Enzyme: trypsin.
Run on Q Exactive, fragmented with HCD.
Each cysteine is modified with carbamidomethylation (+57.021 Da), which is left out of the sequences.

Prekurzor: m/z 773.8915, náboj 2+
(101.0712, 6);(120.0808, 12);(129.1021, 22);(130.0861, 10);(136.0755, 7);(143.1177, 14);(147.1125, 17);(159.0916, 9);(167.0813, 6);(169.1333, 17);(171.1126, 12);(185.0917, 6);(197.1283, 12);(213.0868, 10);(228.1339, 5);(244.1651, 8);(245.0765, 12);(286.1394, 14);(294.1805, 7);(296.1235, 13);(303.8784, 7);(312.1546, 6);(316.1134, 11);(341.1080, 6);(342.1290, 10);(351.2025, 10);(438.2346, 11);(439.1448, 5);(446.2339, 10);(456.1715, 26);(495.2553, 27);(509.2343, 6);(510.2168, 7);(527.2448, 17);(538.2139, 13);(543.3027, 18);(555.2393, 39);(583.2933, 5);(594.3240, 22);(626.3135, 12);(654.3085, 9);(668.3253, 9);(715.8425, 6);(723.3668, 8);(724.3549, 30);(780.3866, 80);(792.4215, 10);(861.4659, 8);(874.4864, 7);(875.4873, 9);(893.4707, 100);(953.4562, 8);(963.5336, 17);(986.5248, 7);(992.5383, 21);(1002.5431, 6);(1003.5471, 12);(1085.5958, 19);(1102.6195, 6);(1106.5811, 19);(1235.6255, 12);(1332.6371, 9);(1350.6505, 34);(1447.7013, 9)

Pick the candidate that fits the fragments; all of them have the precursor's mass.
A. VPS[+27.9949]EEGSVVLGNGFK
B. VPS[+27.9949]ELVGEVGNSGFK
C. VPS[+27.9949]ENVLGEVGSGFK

Option C. b and y ions matched in the spectrum: 10 for A, 11 for B and 20 for C.

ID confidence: 90%
Peaks accounted for: Imm-F (120.0808) | y1-H2O (129.1021) | y1-NH3 (130.0861) | int(LG-CO) (143.1177) | y1 (147.1125) | a2 (169.1333) | int(LG) (171.1126) | int(PS[+27.9949]-CO) (185.0917) | b2 (197.1283) | int(PS[+27.9949]) (213.0868) | int(S[+27.9949]E) (245.0765) | int(GEV) (286.1394) | y2 (294.1805) | b3 (312.1546) | int(PS[+27.9949]E) (342.1290) | y3 (351.2025) | y4 (438.2346) | int(PS[+27.9949]EN) (456.1715) | y5 (495.2553) | a5 (527.2448) | b5-NH3 (538.2139) | b5 (555.2393) | y6 (594.3240) | a6 (626.3135) | b6 (654.3085) | int(PS[+27.9949]ENVL) (668.3253) | y14-NH3 2+ (715.8425) | y7 (723.3668) | y14 2+ (724.3549) | y8 (780.3866) | y9 (893.4707) | b9 (953.4562) | y10 (992.5383) | y11 (1106.5811) | y12 (1235.6255) | y13-H2O (1332.6371) | y13 (1350.6505) | y14 (1447.7013)